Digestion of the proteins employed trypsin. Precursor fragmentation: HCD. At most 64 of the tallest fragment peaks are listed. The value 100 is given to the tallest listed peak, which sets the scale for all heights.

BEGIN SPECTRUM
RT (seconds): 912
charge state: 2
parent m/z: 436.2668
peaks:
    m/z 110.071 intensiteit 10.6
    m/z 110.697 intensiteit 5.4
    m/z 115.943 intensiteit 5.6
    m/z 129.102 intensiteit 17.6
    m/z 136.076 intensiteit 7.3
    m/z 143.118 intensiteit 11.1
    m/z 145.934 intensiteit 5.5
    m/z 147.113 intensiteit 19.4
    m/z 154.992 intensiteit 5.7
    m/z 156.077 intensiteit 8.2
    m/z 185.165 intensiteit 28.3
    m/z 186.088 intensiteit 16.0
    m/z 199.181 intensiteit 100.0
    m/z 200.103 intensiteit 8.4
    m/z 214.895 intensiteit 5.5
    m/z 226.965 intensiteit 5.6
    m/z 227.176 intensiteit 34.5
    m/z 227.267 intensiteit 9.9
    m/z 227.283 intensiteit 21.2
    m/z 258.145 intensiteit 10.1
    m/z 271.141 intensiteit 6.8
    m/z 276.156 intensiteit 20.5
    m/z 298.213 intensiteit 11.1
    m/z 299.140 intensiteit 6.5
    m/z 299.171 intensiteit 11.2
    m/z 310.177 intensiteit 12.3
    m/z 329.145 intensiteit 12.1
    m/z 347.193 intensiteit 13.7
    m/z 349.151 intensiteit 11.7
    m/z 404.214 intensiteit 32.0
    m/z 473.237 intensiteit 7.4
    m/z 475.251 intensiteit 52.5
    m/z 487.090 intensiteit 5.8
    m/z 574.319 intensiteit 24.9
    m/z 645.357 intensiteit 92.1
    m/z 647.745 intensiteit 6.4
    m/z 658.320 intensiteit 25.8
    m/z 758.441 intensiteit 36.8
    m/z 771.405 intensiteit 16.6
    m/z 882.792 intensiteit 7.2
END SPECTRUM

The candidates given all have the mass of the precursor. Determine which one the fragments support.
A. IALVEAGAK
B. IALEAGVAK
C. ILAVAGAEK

C
Match counts for b and y ions: 5 for A, 4 for B and 10 for C.

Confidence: secure, 99%
Explained peaks: y1-H2O (129.102), y1 (147.113), a2 (199.181), internal AGA (200.103), b2 (227.176), y2-H2O (258.145), y2 (276.156), b3 (298.213), internal AVAG (299.171), internal AGAE (329.145), y3 (347.193), y4 (404.214), y5 (475.251), y6 (574.319), y7 (645.357), y8 (758.441)